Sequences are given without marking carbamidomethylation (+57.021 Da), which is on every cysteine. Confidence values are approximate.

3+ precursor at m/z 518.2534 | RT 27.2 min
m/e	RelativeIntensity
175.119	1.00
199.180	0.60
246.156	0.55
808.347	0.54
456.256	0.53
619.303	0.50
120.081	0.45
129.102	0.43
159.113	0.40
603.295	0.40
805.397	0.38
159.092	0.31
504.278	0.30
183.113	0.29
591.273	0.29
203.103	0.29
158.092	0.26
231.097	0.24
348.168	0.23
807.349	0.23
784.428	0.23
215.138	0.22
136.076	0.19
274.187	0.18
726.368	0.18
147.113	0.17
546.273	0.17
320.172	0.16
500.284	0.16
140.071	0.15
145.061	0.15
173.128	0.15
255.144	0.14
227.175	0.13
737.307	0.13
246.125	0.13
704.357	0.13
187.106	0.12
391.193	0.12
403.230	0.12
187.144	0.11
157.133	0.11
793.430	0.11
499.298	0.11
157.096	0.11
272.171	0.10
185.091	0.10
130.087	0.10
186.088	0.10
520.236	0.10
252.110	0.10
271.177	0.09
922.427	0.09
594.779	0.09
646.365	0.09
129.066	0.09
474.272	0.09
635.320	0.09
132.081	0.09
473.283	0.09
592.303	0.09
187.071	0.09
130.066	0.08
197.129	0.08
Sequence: (pyro)-QVHNNSFMRPSPR [0.90]
Explained intensity: 29% | Bond coverage: 5 of 12 | Precursor neutral mass: 1551.738 Da | Residues whose order the peaks leave open: Q1-H3, N5-R9, P10-S11
Identified fragments: 120.081 imm F | 158.092 y1-NH3 | 175.119 y1 | 183.113 a2 | 255.144 y2-NH3 | 272.171 y2 | 320.172 a3 | 348.168 b3 | 456.256 y4 | 546.273 y9++ | 594.779 y10-NH3++ | 603.295 y10++ | 726.368 y6-NH3

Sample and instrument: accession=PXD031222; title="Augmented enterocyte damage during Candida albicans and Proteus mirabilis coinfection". Species listed for the study: Candida albicans and Proteus mirabilis HI4320. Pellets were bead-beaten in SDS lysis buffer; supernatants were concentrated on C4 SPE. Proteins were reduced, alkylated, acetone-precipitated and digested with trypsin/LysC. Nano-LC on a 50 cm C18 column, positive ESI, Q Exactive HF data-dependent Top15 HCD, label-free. Sample conditions: strain: HI4320; medium: KBM cell culture medium; treatment: none (unconditioned medium); time: 5 h. Digestion enzyme: trypsin. Measured on Q Exactive HF.